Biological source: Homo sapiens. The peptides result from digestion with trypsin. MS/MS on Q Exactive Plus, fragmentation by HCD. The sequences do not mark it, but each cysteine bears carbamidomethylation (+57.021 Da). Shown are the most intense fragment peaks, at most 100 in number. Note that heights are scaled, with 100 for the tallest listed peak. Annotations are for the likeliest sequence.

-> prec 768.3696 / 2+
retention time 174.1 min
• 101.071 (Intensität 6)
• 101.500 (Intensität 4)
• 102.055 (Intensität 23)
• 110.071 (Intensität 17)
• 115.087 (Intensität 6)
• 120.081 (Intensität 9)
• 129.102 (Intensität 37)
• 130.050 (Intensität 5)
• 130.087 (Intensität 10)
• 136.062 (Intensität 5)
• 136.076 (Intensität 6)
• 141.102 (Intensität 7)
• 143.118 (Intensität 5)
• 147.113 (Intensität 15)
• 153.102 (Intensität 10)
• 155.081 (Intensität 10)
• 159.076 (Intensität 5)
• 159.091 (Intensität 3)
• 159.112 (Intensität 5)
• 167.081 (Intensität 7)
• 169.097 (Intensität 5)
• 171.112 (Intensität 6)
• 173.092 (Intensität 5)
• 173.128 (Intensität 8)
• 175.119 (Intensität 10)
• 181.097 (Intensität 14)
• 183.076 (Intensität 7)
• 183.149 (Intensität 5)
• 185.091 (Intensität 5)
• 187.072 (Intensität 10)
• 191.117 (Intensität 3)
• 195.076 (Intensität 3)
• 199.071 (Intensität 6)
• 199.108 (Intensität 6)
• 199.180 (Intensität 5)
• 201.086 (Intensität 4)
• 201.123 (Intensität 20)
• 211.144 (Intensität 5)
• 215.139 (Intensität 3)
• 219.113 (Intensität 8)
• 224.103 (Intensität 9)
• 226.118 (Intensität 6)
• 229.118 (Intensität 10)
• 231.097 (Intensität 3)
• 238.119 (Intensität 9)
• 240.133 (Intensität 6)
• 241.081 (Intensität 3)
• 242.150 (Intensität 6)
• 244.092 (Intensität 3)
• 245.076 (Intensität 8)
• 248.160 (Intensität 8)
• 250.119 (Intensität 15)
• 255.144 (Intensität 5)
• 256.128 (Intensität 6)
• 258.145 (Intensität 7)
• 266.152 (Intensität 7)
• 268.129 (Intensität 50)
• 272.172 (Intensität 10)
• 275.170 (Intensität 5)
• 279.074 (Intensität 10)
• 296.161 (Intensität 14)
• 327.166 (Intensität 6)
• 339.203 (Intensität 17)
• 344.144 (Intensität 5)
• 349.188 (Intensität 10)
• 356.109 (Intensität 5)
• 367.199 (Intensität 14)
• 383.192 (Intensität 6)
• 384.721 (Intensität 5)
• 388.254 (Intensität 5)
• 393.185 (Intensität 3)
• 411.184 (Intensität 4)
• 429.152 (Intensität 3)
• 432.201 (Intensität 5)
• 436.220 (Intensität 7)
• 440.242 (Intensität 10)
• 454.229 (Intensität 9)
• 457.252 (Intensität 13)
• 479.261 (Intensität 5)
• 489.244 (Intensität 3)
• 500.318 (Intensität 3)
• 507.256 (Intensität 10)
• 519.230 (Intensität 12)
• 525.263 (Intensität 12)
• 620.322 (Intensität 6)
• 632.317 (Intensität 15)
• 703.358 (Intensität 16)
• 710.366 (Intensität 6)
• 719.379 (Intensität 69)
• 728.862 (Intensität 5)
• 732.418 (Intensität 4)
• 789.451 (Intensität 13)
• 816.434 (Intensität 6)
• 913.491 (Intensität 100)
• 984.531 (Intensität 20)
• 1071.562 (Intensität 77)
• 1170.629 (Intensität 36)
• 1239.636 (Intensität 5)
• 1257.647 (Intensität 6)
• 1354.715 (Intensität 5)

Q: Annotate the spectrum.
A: 141.102 -> internal AP-CO, 159.076 -> internal SA, 167.081 -> internal PS-H2O, 169.097 -> internal AP, 173.128 -> internal LS-CO, 175.119 -> y1, 181.097 -> b2-H3PO4, 183.149 -> internal PL-CO, 185.091 -> internal PS, 201.123 -> internal LS, 211.144 -> internal PL, 238.119 -> internal SAP-H2O, 240.133 -> internal VSA-H2O, 255.144 -> y2-NH3, 256.128 -> internal SAP, 258.145 -> internal VSA, 268.129 -> b3-H3PO4, 272.172 -> y2, 279.074 -> b2, 367.199 -> b4-H3PO4, 432.201 -> y3, 454.229 -> b5-H3PO4, 457.252 -> y8(2+), 519.230 -> y4, 525.263 -> b6-H3PO4, 620.322 -> y12-H2O(2+), 632.317 -> y5, 703.358 -> y6, 719.379 -> parent-H3PO4(2+), 816.434 -> y7, 913.491 -> y8, 984.531 -> y9, 1071.562 -> y10, 1170.629 -> y11, 1239.636 -> y12-H2O, 1257.647 -> y12, 1354.715 -> y13

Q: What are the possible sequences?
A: T[Phospho]PSVSAPLALSCPR (prob. 0.95)

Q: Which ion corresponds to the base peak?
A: Ion: y8. m/z: 913.491. Corresponds to the last 8 residues (PLALSCPR), charge 1+.

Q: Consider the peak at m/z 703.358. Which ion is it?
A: Assignment for m/z 703.358: y6, i.e. the last 6 residues (ALSCPR), charge 1+.

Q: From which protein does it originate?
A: LIM domain-containing protein 1 (LIMD1, Q9UGP4), residues 294 to 307.

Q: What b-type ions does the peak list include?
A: b2.